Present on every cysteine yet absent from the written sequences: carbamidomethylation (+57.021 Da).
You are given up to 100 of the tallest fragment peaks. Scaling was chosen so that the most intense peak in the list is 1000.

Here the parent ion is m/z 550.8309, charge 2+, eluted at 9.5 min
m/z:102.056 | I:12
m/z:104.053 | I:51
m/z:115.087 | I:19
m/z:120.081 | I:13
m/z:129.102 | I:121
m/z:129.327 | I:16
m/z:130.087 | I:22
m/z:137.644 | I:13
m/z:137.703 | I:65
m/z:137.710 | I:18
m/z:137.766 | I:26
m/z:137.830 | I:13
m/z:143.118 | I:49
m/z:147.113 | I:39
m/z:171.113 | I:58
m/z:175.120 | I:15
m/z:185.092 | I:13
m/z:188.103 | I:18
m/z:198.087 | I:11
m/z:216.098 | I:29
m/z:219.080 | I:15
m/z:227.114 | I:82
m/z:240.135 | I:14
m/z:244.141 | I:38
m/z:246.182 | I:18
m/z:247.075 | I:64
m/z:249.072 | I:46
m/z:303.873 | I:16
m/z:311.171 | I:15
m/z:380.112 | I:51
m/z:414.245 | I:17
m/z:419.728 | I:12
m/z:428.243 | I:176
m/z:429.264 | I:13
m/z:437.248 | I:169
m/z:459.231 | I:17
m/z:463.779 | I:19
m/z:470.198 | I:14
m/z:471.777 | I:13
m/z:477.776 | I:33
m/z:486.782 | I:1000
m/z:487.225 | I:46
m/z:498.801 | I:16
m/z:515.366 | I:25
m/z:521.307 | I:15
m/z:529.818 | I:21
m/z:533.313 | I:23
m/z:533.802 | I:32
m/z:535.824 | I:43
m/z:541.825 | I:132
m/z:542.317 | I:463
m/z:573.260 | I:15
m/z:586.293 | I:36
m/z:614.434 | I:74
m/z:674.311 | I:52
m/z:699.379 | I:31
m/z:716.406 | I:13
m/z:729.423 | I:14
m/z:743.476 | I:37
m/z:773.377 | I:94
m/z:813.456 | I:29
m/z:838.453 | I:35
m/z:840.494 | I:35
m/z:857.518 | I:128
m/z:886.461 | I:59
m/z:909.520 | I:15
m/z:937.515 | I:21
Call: SRNEVLRVK
Match probability: 99%
Monoisotopic mass: 1099.6462 Da
Precursor error: +1.0 ppm
Share of listed intensity explained: 42%
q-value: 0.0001
From protein: Myosin-6 (MYH6, P13533)
Residues: 1609-1617
Organism: Homo sapiens
Order not fixed by the main ion series: S1-R2
Fragment matches: E immonium at 102.056 | y1-H2O at 129.102 | y1-NH3 at 130.087 | y1 at 147.113 | b2-NH3 at 227.114 | b2 at 244.141 | y2 at 246.182 | b7-NH3^2 at 419.728 | b7^2 at 428.243 | y7^2 at 429.264 | a4 at 459.231 | b4-NH3 at 470.198 | b8^2 at 477.776 | b4 at 487.225 | y8-NH3^2 at 498.801 | y4 at 515.366 | prec-H2O^2 at 541.825 | prec-NH3^2 at 542.317 | b5 at 586.293 | y5 at 614.434 | b6 at 699.379 | y6 at 743.476 | b7-NH3 at 838.453 | y7-NH3 at 840.494 | y7 at 857.518 | b8-NH3 at 937.515

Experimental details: The sample analysed here came from Homo sapiens. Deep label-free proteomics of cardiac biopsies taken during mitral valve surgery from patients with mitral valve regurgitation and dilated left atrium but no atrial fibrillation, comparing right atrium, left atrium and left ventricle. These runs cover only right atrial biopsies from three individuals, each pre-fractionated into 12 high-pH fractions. Sample details: material: right atrium biopsy; clinical group: mitral valve regurgitation; fraction: 5. Digestion was done with trypsin. Instrument: Q Exactive (fragmentation by HCD).